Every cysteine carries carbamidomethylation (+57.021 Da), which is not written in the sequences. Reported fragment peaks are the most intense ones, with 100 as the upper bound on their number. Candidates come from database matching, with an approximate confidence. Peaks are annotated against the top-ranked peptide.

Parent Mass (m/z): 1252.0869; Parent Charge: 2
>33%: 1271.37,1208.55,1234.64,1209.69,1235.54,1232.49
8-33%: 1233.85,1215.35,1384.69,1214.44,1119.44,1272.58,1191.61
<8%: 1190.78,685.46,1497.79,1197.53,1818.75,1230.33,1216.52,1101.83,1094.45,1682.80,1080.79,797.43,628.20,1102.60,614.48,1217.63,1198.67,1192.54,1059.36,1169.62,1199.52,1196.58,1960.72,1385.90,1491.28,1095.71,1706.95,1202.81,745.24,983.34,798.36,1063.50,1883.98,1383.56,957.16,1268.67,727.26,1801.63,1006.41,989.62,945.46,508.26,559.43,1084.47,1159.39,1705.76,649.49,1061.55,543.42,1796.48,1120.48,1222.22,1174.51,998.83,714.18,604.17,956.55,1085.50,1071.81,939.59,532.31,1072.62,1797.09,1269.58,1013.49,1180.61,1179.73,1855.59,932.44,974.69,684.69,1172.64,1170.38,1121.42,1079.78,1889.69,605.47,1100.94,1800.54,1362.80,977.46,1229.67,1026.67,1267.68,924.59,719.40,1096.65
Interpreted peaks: 685.46 -> y6, 945.46 -> y8 +FI, 1059.36 -> y9 +N, 1174.51 -> y10 +D, 1271.37 -> y11 +P, 1384.69 -> y12 +L, 1497.79 -> y13 +L, 1682.80 -> y15 +GQ, 1883.98 -> y17 +SN, 1006.41 -> b9, 1119.44 -> b10 +L, 1232.49 -> b11 +L, 1705.76 -> b15, 1818.75 -> b16 +I, 1960.72 -> b18 +AA, 1214.44 -> b11-H2O, 1215.35 -> b11-NH3, 1801.63 -> b16-NH3, 1120.48 -> b10 isotope, 1216.52 -> b11-NH3 isotope, 1706.95 -> b15 isotope
Best hit: DDEFLSNGQLLPDNFIAACTEK[Label:13C(6)] (confidence 99%)
Modifications: a heavy SILAC label on K22 | Calculated mass: 2502.1680 Da | Matched intensity: 38% | Backbone bonds with an ion: 11 of 21 | Protein: S-formylglutathione hydrolase (Esd, Q9R0P3) | Residues: 225-246 | Precursor neutral mass: 2502.159 Da | Order taken from the database: D1-L5, S6-N7, G8-Q9, C19-K22

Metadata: The sample was prepared from Mus musculus. Recorded for this sample: strain: TtT/GF; material: cultured cells; silac mix: vehicle (light) and TGFβ (heavy); fraction: fraction 1. For digestion, trypsin was used. Which instrument? LTQ Orbitrap. Expect fragment mass errors of up to 0.5 m/z.